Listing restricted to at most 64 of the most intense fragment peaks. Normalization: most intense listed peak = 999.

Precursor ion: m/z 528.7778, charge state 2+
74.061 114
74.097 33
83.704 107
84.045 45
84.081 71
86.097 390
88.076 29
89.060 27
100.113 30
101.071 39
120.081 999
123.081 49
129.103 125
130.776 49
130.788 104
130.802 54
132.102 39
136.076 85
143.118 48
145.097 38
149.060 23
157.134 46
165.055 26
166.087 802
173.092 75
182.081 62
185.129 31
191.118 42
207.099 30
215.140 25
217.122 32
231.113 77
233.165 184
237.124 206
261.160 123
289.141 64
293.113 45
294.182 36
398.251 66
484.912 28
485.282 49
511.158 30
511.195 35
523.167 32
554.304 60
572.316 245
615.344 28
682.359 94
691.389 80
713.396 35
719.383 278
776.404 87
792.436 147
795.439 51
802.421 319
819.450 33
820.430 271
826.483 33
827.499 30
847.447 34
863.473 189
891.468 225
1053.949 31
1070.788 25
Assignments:
y1 +F: 166.087
y2 +A: 237.124
b3 +RLQ: 398.251
b4 +S: 485.282
b5 +S: 572.316
b6 +F: 719.383
b7 +T: 820.430
b8 +A: 891.468
b5-H2O: 554.304
b7-H2O: 802.421
a6: 691.389
a7: 792.436
a8: 863.473
int TA-CO: 145.097
int TA: 173.092
imm T: 74.061
imm Q-NH3: 84.045
imm L/I: 86.097
imm Q: 101.071
imm F: 120.081
Possible identities: {"RLQSSFTAF": 0.99}
Formula: C48H73N13O14
Cleavages seen: 6 of 8
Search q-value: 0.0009
From protein: Sortilin-related receptor (SORL1, Q92673)
Residues the ladder does not order: R1-Q3

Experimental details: Species of origin: Homo sapiens. The sample: material: leukemic blasts; clinical group: acute myeloid leukemia; extract: MHC class I peptides. The analysis was done without digesting the sample with a protease. Spectra were acquired on Q Exactive HF.